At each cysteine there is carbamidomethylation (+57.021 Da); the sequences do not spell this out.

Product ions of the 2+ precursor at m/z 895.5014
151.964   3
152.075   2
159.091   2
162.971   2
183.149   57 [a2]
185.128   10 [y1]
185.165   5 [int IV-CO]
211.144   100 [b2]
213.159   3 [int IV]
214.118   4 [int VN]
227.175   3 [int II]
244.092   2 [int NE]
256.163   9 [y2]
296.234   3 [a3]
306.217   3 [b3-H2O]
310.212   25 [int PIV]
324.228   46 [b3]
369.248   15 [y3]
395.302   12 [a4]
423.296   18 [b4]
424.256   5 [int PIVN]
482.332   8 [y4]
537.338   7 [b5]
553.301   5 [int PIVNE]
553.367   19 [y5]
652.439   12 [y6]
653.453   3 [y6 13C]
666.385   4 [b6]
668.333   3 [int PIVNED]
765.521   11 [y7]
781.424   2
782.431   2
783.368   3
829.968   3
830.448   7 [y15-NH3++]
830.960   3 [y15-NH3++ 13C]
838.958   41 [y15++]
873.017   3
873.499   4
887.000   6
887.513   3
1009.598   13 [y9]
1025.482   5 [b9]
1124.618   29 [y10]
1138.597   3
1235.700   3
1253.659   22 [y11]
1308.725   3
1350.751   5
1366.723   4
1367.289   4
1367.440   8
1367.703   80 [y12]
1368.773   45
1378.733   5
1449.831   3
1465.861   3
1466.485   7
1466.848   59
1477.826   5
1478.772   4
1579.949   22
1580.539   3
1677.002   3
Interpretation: LPIVNEDDELVAIIAR(+10.01)
Reliability: near certain, 99%
Alternative assignments: none in contention
PTMs: a heavy SILAC label on R16; Calculated mass: 1788.9861 Da; Bond coverage: 14 of 15; Organism: Homo sapiens; Precursor neutral mass: 1788.988 Da

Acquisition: The analysed material came from Homo sapiens. The sample: material: kidney cells; treatment: proteasome inhibitor MG132; dose: 1 mM; time: 16 hours; medium: SILAC DMEM with 10% dialyzed fetal bovine serum; extract: K-ε-GG ubiquitin remnant peptide enrichment; method: SILAC (heavy Arg10/Lys6 vs light), Orbitrap Elite; silac mix: ASB11 overexpression (heavy) vs empty vector (light). Proteolysis: trypsin. Fragmentation method: HCD.